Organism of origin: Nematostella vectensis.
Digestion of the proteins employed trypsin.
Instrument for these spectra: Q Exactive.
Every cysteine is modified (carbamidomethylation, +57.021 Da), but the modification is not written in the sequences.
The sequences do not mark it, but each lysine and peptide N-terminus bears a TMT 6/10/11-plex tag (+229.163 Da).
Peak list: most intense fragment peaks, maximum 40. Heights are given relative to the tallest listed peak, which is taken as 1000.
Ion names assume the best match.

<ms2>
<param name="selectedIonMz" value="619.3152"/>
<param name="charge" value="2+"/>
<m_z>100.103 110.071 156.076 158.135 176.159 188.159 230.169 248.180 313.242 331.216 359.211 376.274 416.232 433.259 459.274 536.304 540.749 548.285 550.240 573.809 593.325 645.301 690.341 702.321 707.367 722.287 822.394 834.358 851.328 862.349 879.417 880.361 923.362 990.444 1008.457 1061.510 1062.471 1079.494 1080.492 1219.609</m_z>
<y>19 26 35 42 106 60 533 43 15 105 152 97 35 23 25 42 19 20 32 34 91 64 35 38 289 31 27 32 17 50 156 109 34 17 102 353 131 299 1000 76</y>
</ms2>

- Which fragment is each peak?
  cleaved tag 230.169, y(4)+ 707.367, y(6)+ 879.417, b(1)+ 359.211, a(1)+ 331.216, y(1)+ 376.274, y(3)+ 593.325, b(4)+ 645.301, b(6)+ 862.349, y(2)+ 536.304, b(5)+ 702.321, y(4)-NH3+ 690.341, b(2)+ 416.232, a(6)+ 834.358, y(5)+ 822.394

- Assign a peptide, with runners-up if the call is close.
  EGDNGCK
ID confidence: near certain, 99%

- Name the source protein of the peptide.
  EGF-like domain-containing protein (NEMVEDRAFT_v1g182469, A7RVN4), residues 439 to 445.